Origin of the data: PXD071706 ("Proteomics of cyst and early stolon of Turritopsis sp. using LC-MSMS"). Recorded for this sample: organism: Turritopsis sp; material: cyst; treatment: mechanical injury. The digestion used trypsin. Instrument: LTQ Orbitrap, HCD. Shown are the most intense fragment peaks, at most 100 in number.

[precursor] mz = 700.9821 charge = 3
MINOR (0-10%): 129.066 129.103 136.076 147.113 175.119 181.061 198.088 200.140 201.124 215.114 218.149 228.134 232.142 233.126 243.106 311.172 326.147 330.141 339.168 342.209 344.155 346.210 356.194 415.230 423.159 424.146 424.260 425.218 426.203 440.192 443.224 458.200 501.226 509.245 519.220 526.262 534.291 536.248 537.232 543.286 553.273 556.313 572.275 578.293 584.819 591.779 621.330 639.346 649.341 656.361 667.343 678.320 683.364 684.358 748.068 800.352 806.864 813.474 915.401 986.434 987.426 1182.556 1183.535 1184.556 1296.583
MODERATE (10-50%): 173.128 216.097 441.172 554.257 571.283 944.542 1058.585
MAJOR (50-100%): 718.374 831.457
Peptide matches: {"TVTGMGEENPVADNSTHEGR": "90%"}
Mods: none
Formula: C83H133N27O35S
Monoisotopic mass: 2099.9178 Da
Explained intensity: 12%
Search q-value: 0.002
Peptide ends: one end was not made by the enzyme
Peak annotations: 175.119: y1; 232.142: y2; 800.352: y7; 915.401: y8; 458.200: y8++; 986.434: y9; 1182.556: y11; 591.779: y11++; 1296.583: y12; 201.124: b2; 215.114: y2-NH3; 344.155: y3-NH3; 173.128: a2